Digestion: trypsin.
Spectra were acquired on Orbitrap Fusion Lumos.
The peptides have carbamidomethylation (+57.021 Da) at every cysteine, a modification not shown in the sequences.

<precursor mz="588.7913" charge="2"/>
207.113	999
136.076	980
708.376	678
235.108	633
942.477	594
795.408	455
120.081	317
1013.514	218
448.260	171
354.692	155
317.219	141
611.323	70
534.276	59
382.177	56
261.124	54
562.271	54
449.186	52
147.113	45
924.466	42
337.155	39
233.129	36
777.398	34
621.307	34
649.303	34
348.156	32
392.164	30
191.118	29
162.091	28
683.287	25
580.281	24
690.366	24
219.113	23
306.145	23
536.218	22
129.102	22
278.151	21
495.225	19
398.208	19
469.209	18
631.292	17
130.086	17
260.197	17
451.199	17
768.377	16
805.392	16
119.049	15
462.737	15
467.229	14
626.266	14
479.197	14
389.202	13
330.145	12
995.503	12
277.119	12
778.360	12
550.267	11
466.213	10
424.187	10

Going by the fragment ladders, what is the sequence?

The precursor, m/z 588.7913 with charge state 2+, has neutral mass 1175.568 Da.

y-ion ladder, read starting at the C-terminus, from H2O plus a proton (19.018):
y1 147.113: +128.095 = K
y2 260.197: +113.084 = L/I
y3 317.219: +57.022 = G
y4 448.260: +131.041 = M
y5 611.323: +163.063 = Y
y6 708.376: +97.053 = P
y7 795.408: +87.032 = S
y8 942.477: +147.069 = F
y9 1013.514: +71.037 = A
Intact peptide (MH+) less the final y ion: 163.06 = Y

b ladder as read from the N-terminus, with a proton (1.007) as the base:
b2 235.108: +234.101 = a gap that could be A + Y, or F + S, or H + P
b3 382.177: +147.069 = F
b4 469.209: +87.032 = S

Spectrum assigned to YAFSPYMGLK (calc. 1175.569 Da). The ladders do not distinguish L from I.

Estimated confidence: 99%
Peak assignments: y1 at 147.113, y2 at 260.197, y3 at 317.219, y4 at 448.260, y5 at 611.323, y6 at 708.376, y6++ at 354.692, y7 at 795.408, y7++ at 398.208, y8 at 942.477, y9 at 1013.514, b2 at 235.108, b3 at 382.177, b4 at 469.209, y1-H2O at 129.102, y1-NH3 at 130.086, y7-H2O at 777.398, y7-H2O++ at 389.202, y8-H2O at 924.466, y8-H2O++ at 462.737, y9-H2O at 995.503, b4-H2O at 451.199, a2 at 207.113, p-NH3++ at 580.281, AF-CO internal at 191.118, AF internal at 219.113, PY-CO internal at 233.129, PY internal at 261.124, AFS internal at 306.145, SPY-H2O internal at 330.145, SPY internal at 348.156, PYM internal at 392.164, PYMG internal at 449.186, SPYM internal at 479.197, FSPY internal at 495.225, PYMGL internal at 562.271, Imm-F at 120.081, Imm-Y at 136.076